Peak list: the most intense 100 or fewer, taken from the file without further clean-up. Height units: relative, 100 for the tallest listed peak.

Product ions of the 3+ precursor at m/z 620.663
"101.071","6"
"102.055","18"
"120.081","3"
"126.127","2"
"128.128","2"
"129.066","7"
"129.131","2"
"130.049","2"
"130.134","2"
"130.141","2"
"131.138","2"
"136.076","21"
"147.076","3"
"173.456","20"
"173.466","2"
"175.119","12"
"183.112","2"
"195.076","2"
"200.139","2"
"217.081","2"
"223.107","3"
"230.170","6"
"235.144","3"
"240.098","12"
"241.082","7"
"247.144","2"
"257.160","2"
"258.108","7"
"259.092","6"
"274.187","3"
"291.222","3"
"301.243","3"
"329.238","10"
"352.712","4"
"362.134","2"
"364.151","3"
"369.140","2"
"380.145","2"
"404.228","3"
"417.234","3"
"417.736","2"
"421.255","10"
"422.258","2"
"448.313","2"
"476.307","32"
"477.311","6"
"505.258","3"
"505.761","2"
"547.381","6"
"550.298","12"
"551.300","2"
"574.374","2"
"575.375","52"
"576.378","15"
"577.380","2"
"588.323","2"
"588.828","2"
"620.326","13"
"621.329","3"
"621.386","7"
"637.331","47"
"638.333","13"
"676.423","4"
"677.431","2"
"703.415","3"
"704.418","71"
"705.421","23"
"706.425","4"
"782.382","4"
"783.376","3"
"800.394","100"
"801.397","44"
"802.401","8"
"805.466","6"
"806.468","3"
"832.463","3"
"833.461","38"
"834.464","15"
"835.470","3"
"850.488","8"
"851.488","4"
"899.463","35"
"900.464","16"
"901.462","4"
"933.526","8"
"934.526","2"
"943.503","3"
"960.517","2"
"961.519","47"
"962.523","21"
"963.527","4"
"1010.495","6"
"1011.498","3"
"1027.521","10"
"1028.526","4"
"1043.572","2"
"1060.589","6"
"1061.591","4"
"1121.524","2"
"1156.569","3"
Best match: [TMT6plex]-VFVEEQVYSEFVR [0.99]
Monoisotopic mass: 1858.9668 Da
Share of listed intensity explained: 88%
Bond coverage: 12 of 12
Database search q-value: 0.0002
Protein: Retinaldehyde dehydrogenase 3 (ALDH1A3, P47895)
Position in protein: 320-332
Taxon: Homo sapiens
Residues whose order the peaks leave open: none
Fragment annotation:
mz,ion
101.071,immonium Q
102.055,immonium E
120.081,immonium F
126.127,reporter ion
128.128,reporter ion
129.131,reporter ion
130.134,reporter ion
130.141,reporter ion
131.138,reporter ion
136.076,immonium Y
175.119,y1
217.081,SE internal
230.170,cleaved tag
240.098,EQ-H2O internal
241.082,EE-H2O internal
247.144,FV internal
257.160,y2-NH3
258.108,EQ internal
259.092,EE internal
274.187,y2
301.243,a1
329.238,b1
362.134,YSE-H2O internal
364.151,SEF internal
380.145,YSE internal
404.228,y3-NH3
421.255,y3
422.258,y3 isotope
448.313,a2
476.307,b2
477.311,b2 isotope
505.258,y8-H2O++
505.761,y8-H2O++ isotope
547.381,a3
550.298,y4
551.300,y4 isotope
575.375,b3
576.378,b3 isotope
577.380,b3 2nd isotope
637.331,y5
638.333,y5 isotope
676.423,a4
677.431,a4 isotope
704.418,b4
705.421,b4 isotope
706.425,b4 2nd isotope
782.382,y6-H2O
800.394,y6
801.397,y6 isotope
802.401,y6 2nd isotope
805.466,a5
806.468,a5 isotope
833.461,b5
834.464,b5 isotope
835.470,b5 2nd isotope
899.463,y7
900.464,y7 isotope
901.462,y7 2nd isotope
933.526,a6
934.526,a6 isotope
943.503,b6-H2O
961.519,b6
962.523,b6 isotope
963.527,b6 2nd isotope
1010.495,y8-NH3
1011.498,y8-NH3 isotope
1027.521,y8
1028.526,y8 isotope
1060.589,b7
1061.591,b7 isotope
1156.569,y9

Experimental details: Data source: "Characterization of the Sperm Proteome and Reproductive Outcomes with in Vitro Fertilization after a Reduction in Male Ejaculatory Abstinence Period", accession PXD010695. Species: Homo sapiens. The protease here was trypsin. The peptide ions were fragmented by HCD; the mass spectrometer was Orbitrap Fusion.